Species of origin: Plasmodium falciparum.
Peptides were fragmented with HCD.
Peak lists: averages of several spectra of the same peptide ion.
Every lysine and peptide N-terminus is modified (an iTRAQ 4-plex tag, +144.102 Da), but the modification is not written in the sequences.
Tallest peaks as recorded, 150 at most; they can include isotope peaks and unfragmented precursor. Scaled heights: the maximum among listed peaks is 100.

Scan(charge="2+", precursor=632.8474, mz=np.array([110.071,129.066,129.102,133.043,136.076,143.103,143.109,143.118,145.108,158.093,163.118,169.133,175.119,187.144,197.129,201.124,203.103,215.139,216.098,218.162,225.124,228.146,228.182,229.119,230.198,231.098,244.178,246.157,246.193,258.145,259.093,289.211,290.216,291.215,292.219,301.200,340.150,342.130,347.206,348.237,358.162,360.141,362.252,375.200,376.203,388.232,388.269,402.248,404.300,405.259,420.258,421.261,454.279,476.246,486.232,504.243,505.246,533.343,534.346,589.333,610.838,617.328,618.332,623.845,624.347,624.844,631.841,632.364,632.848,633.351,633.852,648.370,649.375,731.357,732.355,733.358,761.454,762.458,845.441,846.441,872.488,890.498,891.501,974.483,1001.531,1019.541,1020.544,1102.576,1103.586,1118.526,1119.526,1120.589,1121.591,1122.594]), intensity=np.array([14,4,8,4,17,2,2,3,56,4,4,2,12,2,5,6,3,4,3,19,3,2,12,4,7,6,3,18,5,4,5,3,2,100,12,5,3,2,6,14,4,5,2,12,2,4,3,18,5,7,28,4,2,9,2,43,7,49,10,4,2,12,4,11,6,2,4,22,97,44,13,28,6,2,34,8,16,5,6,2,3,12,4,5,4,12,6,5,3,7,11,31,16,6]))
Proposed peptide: TEEIDLEK, almost certain
Mods: only the fixed ones | Molecular formula: C49[13C]6H93N11[15N]2O20 | Explained intensity: 72% | Bond coverage: 7 of 7 | Order taken from the database: none
Matched peaks:
- cleaved tag, 145.108
- internal ID-CO, 201.124
- a1, 218.162
- internal ID, 229.119
- internal EE-CO, 231.098
- b1, 246.157
- internal EE, 259.093
- y1, 291.215
- y1 isotope, 292.219
- internal EID-H2O, 340.150
- a2, 347.206
- internal EID, 358.162
- b2, 375.200
- b2 isotope, 376.203
- y2-H2O, 402.248
- y2, 420.258
- y2 isotope, 421.261
- a3, 476.246
- b3-H2O, 486.232
- b3, 504.243
- b3 isotope, 505.246
- y3, 533.343
- y3 isotope, 534.346
- a4, 589.333
- b4, 617.328
- b4 isotope, 618.332
- parent-H2O²⁺, 623.845
- parent-H2O²⁺ isotope, 624.347
- parent-H2O²⁺ 2nd isotope, 624.844
- parent²⁺, 632.848
- parent²⁺ isotope, 633.351
- parent²⁺ 2nd isotope, 633.852
- y4, 648.370
- y4 isotope, 649.375
- b5, 732.355
- b5 isotope, 733.358
- y5, 761.454
- y5 isotope, 762.458
- b6, 845.441
- b6 isotope, 846.441
- y6-H2O, 872.488
- y6, 890.498
- y6 isotope, 891.501
- b7, 974.483
- y7-H2O, 1001.531
- y7, 1019.541
- y7 isotope, 1020.544